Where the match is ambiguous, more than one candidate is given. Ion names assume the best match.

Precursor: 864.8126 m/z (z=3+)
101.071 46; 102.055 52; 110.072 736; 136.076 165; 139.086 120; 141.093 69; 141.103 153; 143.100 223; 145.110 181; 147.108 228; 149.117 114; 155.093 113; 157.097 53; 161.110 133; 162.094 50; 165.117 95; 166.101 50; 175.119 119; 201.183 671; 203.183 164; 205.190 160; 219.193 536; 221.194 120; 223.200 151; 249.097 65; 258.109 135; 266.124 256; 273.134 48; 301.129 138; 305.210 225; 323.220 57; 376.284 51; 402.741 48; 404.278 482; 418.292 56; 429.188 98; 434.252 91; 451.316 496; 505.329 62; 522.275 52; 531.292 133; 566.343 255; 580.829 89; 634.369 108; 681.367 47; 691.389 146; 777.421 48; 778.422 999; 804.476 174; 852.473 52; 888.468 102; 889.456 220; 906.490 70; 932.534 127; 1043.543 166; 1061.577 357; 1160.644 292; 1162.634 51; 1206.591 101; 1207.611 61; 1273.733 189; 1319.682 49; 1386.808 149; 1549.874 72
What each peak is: {"101.07": "imm. Q", "102.06": "imm. E", "110.07": "imm. H", "136.08": "imm. Y", "258.11": "int. QE", "266.12": "int. HQ", "273.13": "int. YH-CO", "301.13": "int. YH", "305.21": "intact tag", "376.28": "a1", "404.28": "b1", "429.19": "int. YHQ", "451.32": "y1", "505.33": "b2", "522.28": "y6^2+", "566.34": "y2", "634.37": "b3", "681.37": "y3", "691.39": "b4", "778.42": "y4", "804.48": "b5", "888.47": "y5-H2O", "889.46": "y5-NH3", "906.49": "y5", "932.53": "b6", "1043.54": "y6", "1061.58": "b7", "1160.64": "b8", "1206.59": "y7", "1273.73": "b9", "1319.68": "y8", "1386.81": "b10", "1549.87": "b11"}
Candidate peptides:
1) (+304.21)-VTEGLQEVILYHQPDDK(+304.21) (99%)
Mods: an iTRAQ 8-plex tag on the N-terminus and an iTRAQ 8-plex tag on K17
Precursor error: +4.0 ppm
Explained intensity: 61%
Bonds covered: 16 of 16
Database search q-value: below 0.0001
Observed mass: 2591.416 Da

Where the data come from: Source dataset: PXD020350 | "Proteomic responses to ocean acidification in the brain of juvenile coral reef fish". The sample was taken from Acanthochromis polyacanthus. The sample: material: whole brain; time: juvenile, 5 weeks old; extract: protein, tryptic peptides, SCX fractionated; mixed channels: control and elevated CO2 (short-term, long-term, inter-generational) for sensitive and tolerant parental phenotypes. The protein sample was treated with trypsin for digestion. Instrument | Q Exactive HF.